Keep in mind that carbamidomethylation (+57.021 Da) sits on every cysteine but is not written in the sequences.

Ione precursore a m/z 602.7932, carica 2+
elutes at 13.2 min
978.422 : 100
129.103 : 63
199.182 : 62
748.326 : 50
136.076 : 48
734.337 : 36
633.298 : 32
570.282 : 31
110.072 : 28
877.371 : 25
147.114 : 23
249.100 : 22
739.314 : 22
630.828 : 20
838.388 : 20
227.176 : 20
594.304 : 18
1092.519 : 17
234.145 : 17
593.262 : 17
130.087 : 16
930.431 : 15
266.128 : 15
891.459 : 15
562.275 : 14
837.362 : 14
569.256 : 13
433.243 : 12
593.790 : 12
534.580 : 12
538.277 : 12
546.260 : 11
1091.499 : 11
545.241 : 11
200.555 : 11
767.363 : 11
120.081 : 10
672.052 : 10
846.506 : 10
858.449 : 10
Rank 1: LLTEDSENQR
Confidence: confident, 99%
Modifications: none
Mass error: -1.1 ppm
Explained intensity: 35%
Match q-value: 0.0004
From protein: Transcription factor E2F3 (E2F3, O00716)
Residues the ladder does not order: E7-R10
Annotated peaks: 199.18: a2, 227.18: b2, 546.26: y4, 593.79: prec-H2O^2, 633.30: y5, 748.33: y6, 877.37: y7, 978.42: y8, 1091.50: y9

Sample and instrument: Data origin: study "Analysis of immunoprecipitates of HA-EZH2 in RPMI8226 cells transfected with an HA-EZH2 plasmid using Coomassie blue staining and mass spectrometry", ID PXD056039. The origin of the sample is Homo sapiens. The study seeks proteins that interact with EZH2 in the multiple myeloma cell line RPMI8226. Cells transfected with HA-tagged EZH2 were immunoprecipitated with an anti-HA antibody, the precipitate separated by SDS-PAGE, and stained bands analysed by LC-MS/MS; the two runs appear to be search results for bands containing EZH2 and AP2alpha. Peptides were produced with trypsin as the protease. Fragment spectra were generated by HCD and measured on LTQ Orbitrap.